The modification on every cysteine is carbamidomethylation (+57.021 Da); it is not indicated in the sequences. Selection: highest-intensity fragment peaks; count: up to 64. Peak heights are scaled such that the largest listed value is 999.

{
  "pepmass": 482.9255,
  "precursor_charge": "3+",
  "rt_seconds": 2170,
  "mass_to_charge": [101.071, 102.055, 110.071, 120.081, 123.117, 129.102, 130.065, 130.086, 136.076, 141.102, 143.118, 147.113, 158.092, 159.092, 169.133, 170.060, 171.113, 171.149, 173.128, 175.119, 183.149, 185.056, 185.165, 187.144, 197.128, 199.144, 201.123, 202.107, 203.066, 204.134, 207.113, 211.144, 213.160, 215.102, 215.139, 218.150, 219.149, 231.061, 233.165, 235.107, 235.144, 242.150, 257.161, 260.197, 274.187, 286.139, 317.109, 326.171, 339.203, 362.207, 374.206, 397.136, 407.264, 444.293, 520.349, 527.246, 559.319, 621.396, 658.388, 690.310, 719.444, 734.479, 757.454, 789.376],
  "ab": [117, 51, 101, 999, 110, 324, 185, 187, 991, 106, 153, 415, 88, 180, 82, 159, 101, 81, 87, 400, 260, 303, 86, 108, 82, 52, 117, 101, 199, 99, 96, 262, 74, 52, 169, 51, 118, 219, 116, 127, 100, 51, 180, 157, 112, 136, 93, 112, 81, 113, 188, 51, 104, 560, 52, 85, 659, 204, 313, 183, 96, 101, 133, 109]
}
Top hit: SNDPLYVVDGIVR (confidence 98%)
Elemental formula: C64H103N17O21; Theoretical neutral mass: 1445.7514 Da; Precursor mass error: +2.2 ppm; Explained intensity: 42%; Precursor neutral mass: 1445.755 Da; Residues the ladder does not order: S1-D3, P4-L5, G10-I11
Fragment assignments: 136.076 immonium Y, 158.092 y1-NH3+, 175.119 y1+, 185.056 b2-NH3+, 257.161 y2-NH3+, 274.187 y2+, 286.139 internal DGI, 317.109 b3+, 326.171 internal DPL, 362.207 internal YVV, 374.206 internal PLY, 397.136 b4-NH3+, 444.293 y4+, 527.246 b5+, 559.319 y5+, 658.388 y6+, 690.310 b6+, 757.454 y7+, 789.376 b7+

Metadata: Protein digestion was performed with trypsin. The spectra come from Q Exactive, and fragmentation was by HCD.